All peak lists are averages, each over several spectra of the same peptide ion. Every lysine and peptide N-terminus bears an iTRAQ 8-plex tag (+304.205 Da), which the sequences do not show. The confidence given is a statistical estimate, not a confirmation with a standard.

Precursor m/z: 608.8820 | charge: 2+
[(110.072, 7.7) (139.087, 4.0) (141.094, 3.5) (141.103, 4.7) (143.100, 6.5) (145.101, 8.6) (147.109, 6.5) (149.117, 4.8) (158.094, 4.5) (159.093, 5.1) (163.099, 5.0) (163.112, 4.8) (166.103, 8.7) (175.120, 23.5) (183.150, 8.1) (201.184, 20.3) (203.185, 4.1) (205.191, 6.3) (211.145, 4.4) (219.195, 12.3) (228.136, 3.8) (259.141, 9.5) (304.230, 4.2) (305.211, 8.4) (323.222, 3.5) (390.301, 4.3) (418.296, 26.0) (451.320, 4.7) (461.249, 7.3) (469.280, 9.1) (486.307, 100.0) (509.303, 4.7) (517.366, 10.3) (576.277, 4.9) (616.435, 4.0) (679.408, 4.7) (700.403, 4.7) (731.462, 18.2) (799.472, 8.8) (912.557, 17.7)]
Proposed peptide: LVVDPITR
Probability correct: 99%
Molecular formula: C48[13C]7H97N14[15N]O15
Calculated mass: 1215.7494 Da
Share of listed intensity explained: 59%
Cleavages seen: 5 of 7
From protein: Hydrogenase-1 large chain (hyaB, P0ACD8)
Position in protein: 19-26
Order not fixed by the main ion series: P5-T7
Explained peaks: 158.09 (y(1)-NH3); 175.12 (y(1)); 183.15 (int PI-CO); 211.15 (int PI); 259.14 (y(2)-NH3); 305.21 (cleaved tag); 390.30 (a(1)); 418.30 (b(1)); 469.28 (y(4)-NH3); 486.31 (y(4)); 517.37 (b(2)); 616.44 (b(3)); 700.40 (y(6)); 731.46 (b(4)); 799.47 (y(7))

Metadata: The sample comes from Escherichia coli. Ion dissociation was performed by HCD.